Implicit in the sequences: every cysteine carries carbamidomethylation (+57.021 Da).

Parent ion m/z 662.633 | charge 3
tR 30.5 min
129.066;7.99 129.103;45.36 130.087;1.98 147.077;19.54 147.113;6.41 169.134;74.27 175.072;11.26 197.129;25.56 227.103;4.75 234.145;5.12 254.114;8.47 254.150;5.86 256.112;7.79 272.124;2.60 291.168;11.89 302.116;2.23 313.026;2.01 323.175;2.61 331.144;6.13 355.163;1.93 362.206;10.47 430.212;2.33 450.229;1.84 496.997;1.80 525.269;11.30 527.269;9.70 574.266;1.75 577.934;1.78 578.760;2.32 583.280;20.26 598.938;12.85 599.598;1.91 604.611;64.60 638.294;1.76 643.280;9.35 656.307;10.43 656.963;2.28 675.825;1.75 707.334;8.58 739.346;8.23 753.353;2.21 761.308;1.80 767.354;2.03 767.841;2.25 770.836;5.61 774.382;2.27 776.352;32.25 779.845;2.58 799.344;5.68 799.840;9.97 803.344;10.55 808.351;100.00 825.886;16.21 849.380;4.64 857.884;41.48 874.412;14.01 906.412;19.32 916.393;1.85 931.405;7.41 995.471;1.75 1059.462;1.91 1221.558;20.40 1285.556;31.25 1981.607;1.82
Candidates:
* SSPVGCKPEQQ(+0.98)MMYAGSK | 0.95
Chemical formula: C82H132N22O29S3
Bond coverage: 11 of 17
Order not shown by the fragments: C6-Q10, Q11-M12
What each peak is: 147.113 (y1 +K); 234.145 (y2 +S); 291.168 (y3 +G); 362.206 (y4 +A); 525.269 (y5 +Y); 656.307 (y6 +M); 916.393 (y8 +Q(+0.98)M); 779.845 (y13^2); 808.351 (y14^2 +G); 857.884 (y15^2 +V); 906.412 (y16^2 +P); 604.611 (y16^3); 175.072 (b2 +SS); 272.124 (b3 +P); 129.103 (y1-18); 130.087 (y1-17); 638.294 (y6-18); 770.836 (y13-18^2); 799.344 (y14-18^2); 799.840 (y14-17^2); 849.380 (y15-17^2); 254.114 (b3-18); 147.077 (a2); 656.963 (p-17^3); 254.150 (PVG internal); 355.163 (PEQ internal)

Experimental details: In terms of species, the sample is from Homo sapiens. MS2 fragmentation method: HCD.